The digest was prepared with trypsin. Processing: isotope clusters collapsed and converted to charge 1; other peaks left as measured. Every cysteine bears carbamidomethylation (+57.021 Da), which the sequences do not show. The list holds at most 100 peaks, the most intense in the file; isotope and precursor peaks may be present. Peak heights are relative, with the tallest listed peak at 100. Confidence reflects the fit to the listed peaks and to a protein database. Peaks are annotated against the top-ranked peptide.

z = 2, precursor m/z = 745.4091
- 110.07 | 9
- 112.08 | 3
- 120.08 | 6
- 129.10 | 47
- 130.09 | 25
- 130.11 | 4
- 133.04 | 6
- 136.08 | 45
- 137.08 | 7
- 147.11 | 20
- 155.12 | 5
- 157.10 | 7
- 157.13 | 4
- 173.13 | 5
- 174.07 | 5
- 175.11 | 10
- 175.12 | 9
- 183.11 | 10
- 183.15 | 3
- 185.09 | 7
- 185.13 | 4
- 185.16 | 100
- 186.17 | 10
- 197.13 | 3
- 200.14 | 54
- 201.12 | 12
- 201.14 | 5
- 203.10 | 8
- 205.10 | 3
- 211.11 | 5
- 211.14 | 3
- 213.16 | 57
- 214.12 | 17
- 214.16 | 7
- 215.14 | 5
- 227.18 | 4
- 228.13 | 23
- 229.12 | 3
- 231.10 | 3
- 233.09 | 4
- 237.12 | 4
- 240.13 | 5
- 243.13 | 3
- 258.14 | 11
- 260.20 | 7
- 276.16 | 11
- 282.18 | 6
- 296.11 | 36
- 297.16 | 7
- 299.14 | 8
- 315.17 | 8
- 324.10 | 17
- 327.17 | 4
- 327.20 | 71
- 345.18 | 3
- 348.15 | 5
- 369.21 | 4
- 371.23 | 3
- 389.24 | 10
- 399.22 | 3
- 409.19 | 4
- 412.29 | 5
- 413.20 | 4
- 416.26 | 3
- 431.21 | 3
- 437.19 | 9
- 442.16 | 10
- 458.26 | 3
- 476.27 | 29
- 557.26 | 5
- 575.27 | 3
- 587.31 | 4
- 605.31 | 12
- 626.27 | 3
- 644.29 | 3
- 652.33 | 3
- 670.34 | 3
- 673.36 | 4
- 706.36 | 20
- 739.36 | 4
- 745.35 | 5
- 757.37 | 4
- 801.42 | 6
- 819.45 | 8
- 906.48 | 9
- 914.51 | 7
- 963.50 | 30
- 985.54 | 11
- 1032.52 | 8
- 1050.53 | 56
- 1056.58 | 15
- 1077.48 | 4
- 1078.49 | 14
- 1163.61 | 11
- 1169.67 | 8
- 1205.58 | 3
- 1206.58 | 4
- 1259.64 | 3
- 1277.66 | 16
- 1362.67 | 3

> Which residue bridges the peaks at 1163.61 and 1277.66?
Between the peaks lies a gap of 114.05, matching asparagine (N), for which the residue mass is 114.04.

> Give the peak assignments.
129.10 y(1)-H2O+ | 130.09 y(1)-NH3+ | 130.11 y(1)-H2O+ iso1 | 147.11 y(1)+ | 173.13 internal LS-CO | 183.11 internal LS-H2O | 185.16 a(2)+ | 186.17 a(2)+ iso1 | 197.13 internal LT-H2O | 200.14 internal NL-CO | 201.12 internal LS | 201.14 internal NL-CO iso1 | 203.10 internal TE-CO | 213.16 b(2)+ | 214.12 internal VN | 214.16 b(2)+ iso1 | 215.14 internal LT | 228.13 internal NL | 231.10 internal TE | 243.13 internal LE | 258.14 y(2)-H2O+ | 276.16 y(2)+ | 297.16 internal NLS-H2O | 315.17 internal NLS | 327.20 b(3)+ | 345.18 internal LSGS | 371.23 y(3)-H2O+ | 389.24 y(3)+ | 431.21 internal SLTE | 458.26 y(4)-H2O+ | 476.27 y(4)+ | 605.31 y(5)+ | 706.36 y(6)+ | 819.45 y(7)+ | 906.48 y(8)+ | 963.50 y(9)+ | 1032.52 y(10)-H2O+ | 1050.53 y(10)+ | 1163.61 y(11)+ | 1259.64 y(12)-H2O+ | 1277.66 y(12)+

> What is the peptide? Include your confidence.
LVNLSGSLTESLEK [0.99]